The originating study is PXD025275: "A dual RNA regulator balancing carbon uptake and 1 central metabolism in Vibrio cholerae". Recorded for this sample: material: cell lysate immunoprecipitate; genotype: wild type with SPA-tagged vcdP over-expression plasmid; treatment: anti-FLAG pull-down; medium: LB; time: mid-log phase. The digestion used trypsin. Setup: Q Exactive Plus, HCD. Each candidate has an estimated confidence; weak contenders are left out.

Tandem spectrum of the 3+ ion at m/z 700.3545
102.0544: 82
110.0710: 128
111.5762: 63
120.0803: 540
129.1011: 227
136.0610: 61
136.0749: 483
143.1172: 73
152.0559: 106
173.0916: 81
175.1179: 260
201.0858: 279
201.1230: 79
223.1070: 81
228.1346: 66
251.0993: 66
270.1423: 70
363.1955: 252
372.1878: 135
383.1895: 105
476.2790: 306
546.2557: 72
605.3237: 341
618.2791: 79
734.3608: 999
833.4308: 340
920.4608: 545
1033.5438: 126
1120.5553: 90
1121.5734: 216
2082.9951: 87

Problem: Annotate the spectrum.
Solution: 102.0544 -> a1+, 136.0749 -> Y immonium, 173.0916 -> a2+, 175.1179 -> y1+, 201.0858 -> b2+, 201.1230 -> internal IS, 223.1070 -> internal SY-CO, 228.1346 -> internal IN, 251.0993 -> internal SY, 363.1955 -> y3+, 383.1895 -> b4-H2O+, 476.2790 -> y4+, 546.2557 -> b5-H2O+, 605.3237 -> y5+, 734.3608 -> y6+, 833.4308 -> y7+, 920.4608 -> y8+, 1033.5438 -> y9+

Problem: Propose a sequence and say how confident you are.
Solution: EAISYINTSSLSVEEISTR 99%

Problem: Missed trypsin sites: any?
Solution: Zero.

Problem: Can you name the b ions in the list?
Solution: b2.

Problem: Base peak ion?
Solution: For m/z 734.3608, the assignment is y6+: the last 6 residues (EEISTR), charge 1+.